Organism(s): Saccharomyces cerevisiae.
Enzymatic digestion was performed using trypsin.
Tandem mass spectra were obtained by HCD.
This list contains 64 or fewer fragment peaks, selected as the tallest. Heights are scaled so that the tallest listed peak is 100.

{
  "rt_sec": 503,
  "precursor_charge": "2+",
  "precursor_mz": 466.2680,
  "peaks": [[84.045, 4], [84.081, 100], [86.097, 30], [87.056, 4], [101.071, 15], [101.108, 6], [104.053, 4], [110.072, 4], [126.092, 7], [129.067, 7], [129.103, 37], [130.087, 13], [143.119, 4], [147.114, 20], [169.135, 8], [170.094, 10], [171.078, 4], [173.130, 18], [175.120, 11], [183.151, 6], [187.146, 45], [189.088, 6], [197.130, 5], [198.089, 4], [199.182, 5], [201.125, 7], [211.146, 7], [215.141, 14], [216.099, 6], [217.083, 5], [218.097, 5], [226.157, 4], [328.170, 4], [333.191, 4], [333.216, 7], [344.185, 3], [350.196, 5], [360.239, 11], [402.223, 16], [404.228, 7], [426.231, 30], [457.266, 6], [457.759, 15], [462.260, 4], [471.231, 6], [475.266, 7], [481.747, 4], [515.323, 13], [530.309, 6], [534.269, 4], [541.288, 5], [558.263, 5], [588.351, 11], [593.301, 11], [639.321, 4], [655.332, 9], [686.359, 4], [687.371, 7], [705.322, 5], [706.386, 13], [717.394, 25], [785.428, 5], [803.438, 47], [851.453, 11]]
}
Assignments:
84.081: K-NH3 immonium
803.438: y7
129.103: y1-H2O
86.097: L/I immonium
147.114: y1
402.223: y7(2+)
457.759: parent-NH3(2+)
706.386: y6
130.087: y1-NH3
593.301: y5
333.216: y3
471.231: internal PLME
457.266: parent-H2O(2+)
101.108: a1
558.263: internal PLMES
785.428: b7
462.260: y4
84.045: E-H2O immonium
686.359: b6
226.157: b2
104.053: M immonium
Rank 1: KPLMESVK
Confidence: 0.90
Chemical formula: C41H74N10O12S | Precursor mass error: +0.7 ppm | Residues whose order the peaks leave open: none